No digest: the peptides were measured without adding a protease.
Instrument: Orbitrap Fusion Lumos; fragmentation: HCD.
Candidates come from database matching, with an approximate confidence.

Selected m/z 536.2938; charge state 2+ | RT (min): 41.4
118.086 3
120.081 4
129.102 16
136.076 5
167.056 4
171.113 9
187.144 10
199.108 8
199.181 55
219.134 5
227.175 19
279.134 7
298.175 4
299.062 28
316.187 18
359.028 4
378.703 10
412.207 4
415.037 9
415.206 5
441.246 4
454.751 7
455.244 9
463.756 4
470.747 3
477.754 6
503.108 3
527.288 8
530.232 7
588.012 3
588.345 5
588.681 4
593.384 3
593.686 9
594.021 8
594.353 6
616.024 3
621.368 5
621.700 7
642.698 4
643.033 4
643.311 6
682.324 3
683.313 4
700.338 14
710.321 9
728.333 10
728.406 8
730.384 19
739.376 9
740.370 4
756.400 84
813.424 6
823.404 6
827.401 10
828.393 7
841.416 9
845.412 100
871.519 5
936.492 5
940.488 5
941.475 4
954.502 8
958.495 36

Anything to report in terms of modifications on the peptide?
No, none.

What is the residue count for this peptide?
10 residues.

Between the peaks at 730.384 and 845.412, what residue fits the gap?
The two peaks differ by 115.028; this matches aspartate (D), residue mass 115.027.

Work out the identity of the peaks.
118.086,y1
219.134,y2
316.187,y3
730.384,y7
845.412,y8
958.495,y9
227.175,b2
756.400,b7
378.703,b7(2+)
954.502,b9
477.754,b9(2+)
298.175,y3-18
827.401,y8-18
940.488,y9-18
941.475,y9-17
470.747,y9-18(2+)
739.376,b7-17
936.492,b9-18
199.181,a2
728.406,a7
527.288,precursor-18(2+)
171.113,internal-PT-28
199.108,internal-PT
415.206,internal-SRGN

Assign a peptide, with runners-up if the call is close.
ILDSRGNPTV 99%

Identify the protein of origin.
Gamma-enolase (ENO2, P09104), residues 11 to 20; number of other genes with the same peptide: 1.

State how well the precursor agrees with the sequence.
The calculated m/z comes out at 536.2933, for an error of +1.0 ppm.

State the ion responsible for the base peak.
It is y8 at m/z 845.412: the last 8 residues (DSRGNPTV), charge 1+.

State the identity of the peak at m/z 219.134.
m/z: 219.134 | Ion: y2 | Description: the last 2 residues (TV), charge 1+